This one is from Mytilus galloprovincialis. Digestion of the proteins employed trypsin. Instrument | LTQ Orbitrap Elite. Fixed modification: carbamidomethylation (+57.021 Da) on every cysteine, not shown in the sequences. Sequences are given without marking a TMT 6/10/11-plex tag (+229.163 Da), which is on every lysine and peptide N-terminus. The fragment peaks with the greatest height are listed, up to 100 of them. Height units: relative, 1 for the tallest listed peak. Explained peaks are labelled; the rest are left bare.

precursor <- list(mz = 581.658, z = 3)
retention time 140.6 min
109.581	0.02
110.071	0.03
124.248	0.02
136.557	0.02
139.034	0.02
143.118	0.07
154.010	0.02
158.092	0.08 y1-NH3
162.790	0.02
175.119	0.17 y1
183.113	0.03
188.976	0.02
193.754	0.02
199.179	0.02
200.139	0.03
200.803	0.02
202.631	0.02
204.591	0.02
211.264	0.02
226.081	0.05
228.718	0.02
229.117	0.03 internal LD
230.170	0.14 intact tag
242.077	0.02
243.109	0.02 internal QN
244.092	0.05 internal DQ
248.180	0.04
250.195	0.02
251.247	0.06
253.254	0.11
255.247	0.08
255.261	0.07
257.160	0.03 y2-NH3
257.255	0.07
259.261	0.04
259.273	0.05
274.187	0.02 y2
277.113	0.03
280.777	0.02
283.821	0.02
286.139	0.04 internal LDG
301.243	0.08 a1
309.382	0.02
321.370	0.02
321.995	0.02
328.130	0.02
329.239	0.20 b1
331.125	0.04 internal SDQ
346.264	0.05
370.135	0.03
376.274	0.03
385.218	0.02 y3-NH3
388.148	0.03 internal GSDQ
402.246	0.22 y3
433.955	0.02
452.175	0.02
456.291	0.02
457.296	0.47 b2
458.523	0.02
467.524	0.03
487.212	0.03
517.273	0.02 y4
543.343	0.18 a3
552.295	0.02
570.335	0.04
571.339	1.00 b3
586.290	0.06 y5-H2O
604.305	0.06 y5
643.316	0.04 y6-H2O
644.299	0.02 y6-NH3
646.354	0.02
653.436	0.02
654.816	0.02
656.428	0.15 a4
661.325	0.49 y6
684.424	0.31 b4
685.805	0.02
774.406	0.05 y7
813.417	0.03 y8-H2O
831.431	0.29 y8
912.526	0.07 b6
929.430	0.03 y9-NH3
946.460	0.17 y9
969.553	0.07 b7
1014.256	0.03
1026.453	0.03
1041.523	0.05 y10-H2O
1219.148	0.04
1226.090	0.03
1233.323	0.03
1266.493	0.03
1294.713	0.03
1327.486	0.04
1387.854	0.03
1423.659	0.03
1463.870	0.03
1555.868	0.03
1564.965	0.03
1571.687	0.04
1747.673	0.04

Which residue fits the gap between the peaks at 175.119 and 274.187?
Between the peaks lies a gap of 99.068, matching valine (V), for which the residue mass is 99.068.

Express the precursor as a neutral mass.
A neutral mass of 1741.952 Da follows from (m/z − 1.00728) × 3.

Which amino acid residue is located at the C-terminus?
Arginine (R)

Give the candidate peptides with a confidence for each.
VQNLLDGLGSDQVR - 99%

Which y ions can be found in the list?
y1, y2, y3, y4, y5, y6, y7, y8 and y9.

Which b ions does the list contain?
b1, b2, b3, b4, b6 and b7.